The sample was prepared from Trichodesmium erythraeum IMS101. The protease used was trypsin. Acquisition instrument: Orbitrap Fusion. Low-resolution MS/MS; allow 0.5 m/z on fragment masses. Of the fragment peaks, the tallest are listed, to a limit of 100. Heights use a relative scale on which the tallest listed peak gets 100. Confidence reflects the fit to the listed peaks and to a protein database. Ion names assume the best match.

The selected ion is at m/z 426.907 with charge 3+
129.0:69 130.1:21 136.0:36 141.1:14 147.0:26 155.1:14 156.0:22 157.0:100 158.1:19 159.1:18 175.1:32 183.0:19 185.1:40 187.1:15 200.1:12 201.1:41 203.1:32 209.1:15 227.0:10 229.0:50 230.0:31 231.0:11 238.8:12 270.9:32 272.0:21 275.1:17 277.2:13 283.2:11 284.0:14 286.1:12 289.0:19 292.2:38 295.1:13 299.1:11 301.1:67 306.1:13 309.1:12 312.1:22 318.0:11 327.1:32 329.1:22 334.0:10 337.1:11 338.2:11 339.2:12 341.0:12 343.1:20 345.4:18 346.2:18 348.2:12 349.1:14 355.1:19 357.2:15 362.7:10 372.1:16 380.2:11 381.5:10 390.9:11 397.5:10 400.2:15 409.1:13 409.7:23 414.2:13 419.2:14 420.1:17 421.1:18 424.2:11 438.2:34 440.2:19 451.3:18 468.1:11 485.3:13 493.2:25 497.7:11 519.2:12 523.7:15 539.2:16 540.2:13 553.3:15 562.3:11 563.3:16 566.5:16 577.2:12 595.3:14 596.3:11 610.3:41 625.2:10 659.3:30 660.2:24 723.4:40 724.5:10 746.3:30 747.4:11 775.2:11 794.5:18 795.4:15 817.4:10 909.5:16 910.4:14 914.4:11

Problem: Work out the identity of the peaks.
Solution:
147.0	y1
275.1	y2
438.2	y3
610.3	y5
723.4	y6
794.5	y7
909.5	y8
185.1	b2
485.3	b5
129.0	y1-H2O
468.1	b5-NH3
157.0	a2
136.0	Y immonium
724.5	y6 13C

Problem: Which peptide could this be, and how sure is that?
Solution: ALANDAIATYKK
Certainty: confident

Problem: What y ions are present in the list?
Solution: y1, y2, y3, y5, y6, y7 and y8.

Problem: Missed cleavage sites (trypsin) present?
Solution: missed=1; after K11.

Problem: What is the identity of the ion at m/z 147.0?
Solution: The peak at m/z 147.0 belongs to y1, i.e. the last residue (K), charge 1+.